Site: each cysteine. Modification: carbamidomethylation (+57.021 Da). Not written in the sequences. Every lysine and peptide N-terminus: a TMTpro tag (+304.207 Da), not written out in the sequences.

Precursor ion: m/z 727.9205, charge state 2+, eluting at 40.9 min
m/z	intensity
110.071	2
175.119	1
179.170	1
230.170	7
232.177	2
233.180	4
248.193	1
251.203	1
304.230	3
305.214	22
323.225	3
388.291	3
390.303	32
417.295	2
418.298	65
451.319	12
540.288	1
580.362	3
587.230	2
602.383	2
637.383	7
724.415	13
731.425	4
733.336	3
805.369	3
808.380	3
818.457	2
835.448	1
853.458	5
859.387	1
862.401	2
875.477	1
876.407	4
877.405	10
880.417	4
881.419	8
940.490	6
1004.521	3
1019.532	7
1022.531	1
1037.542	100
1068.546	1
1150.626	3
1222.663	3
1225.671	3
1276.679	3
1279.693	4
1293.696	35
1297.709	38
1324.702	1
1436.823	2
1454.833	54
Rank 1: IPSESGEK (confidence 99%)
Modified residues: only the fixed ones
Error: -0.6 ppm
Share of listed intensity explained: 68%
From protein: Oxysterol-binding protein (Osbp2, D3ZHG4)
Position in protein: 328-335
Taxon: Rattus norvegicus
Precursor neutral mass: 1453.826 Da
Matched peaks: y1 = 451.319 | y2 = 580.362 | y3 = 637.383 | y4 = 724.415 | y5 = 853.458 | y6 = 940.490 | y7 = 1037.542 | b1 = 418.298 | b3 = 602.383 | b4 = 731.425 | b5 = 818.457 | b6 = 875.477 | b7 = 1004.521 | y5-H2O = 835.448 | y7-H2O = 1019.532 | a1 = 390.303 | p = 1454.833 | int. PSESGE = 587.230 | whole tag = 305.214

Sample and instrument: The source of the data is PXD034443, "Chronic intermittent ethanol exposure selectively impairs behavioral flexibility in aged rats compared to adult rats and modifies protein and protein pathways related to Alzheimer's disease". organism=Rattus norvegicus. Conditions of this sample: material: hippocampus; time: aged (70 weeks old at start); tmt mix: ethanol gavage and water gavage rats; fraction: 23. Proteolysis was carried out with trypsin. Acquisition was done on Q Exactive HF.